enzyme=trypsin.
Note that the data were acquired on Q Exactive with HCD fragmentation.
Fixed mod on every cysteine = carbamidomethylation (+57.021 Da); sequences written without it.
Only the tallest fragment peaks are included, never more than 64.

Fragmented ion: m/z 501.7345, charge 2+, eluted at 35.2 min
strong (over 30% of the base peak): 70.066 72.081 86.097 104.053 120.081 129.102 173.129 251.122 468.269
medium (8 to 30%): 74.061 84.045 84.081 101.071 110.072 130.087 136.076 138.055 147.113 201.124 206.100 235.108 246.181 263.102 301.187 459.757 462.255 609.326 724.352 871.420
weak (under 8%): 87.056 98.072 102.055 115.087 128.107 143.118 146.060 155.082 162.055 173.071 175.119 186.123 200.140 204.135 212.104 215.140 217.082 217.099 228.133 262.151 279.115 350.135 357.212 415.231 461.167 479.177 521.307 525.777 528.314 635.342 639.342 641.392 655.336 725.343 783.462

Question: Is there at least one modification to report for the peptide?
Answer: No modifications to list.

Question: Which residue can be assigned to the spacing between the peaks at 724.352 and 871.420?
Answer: They sit 147.068 apart, and that matches phenylalanine (F) (residue mass 147.068).

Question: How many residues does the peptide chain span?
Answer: Length: 8 residues.

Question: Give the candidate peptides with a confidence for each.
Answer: MFDFSEVK 99%

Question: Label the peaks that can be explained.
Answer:
m/z 72.08: immonium V
m/z 84.05: immonium E-H2O
m/z 84.08: immonium K-NH3
m/z 102.06: immonium E
m/z 104.05: immonium M
m/z 120.08: immonium F
m/z 129.10: y1-H2O+
m/z 130.09: y1-NH3+
m/z 147.11: y1+
m/z 246.18: y2+
m/z 251.12: a2+
m/z 279.12: b2+
m/z 350.14: int. DFS
m/z 357.21: y3-H2O+
m/z 462.26: y4+
m/z 479.18: int. DFSE
m/z 609.33: y5+
m/z 724.35: y6+
m/z 871.42: y7+

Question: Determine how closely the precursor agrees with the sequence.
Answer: Calc. m/z 501.7337, error +1.6 ppm.